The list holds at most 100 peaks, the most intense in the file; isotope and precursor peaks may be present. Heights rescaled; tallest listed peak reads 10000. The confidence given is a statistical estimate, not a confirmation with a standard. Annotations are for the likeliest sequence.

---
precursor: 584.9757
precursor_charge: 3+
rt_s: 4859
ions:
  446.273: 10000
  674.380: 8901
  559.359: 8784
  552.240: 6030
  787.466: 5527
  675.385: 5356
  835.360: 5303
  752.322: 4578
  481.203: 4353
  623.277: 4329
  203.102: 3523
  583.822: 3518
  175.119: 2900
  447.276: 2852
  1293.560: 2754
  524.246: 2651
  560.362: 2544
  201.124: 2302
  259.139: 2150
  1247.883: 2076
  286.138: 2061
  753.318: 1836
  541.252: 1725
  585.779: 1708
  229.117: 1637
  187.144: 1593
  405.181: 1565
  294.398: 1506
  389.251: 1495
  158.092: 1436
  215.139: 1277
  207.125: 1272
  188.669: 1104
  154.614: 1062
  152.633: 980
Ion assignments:
y1-NH3 158.092
y1 175.119
internal TL-CO 187.144
a2 201.124
internal TL 215.139
b2 229.117
y2-NH3 259.139
internal DLG 286.138
y3 389.251
y4 446.273
y4 isotope 447.276
b4 481.203
a5 524.246
b5 552.240
y5 559.359
y5 isotope 560.362
b6 623.277
y6 674.380
y6 isotope 675.385
b7 752.322
y7 787.466
b8-H2O 835.360
Matches: {"DIDHAAETLLDLGLTR": "99%"}
Modified residues: none; Calculated mass: 1751.9054 Da; Source protein: Nucleoporin NUP133 (MMYC01_207880, A0A175VX92); Location: 1058-1073; Species: Madurella mycetomatis; Neutral mass: 1751.905 Da

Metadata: Sample species: Madurella mycetomatis. Sample details: strain: MM55; material: mycelia; treatment: iron limitation; time: 7 days; medium: iron-deplete yeast nitrogen base with glucose and glutamine, pH 6.5; extract: SDS lysate, FASP tryptic digest. Cleaved with trypsin. Fragment spectra were generated by HCD and measured on Q Exactive.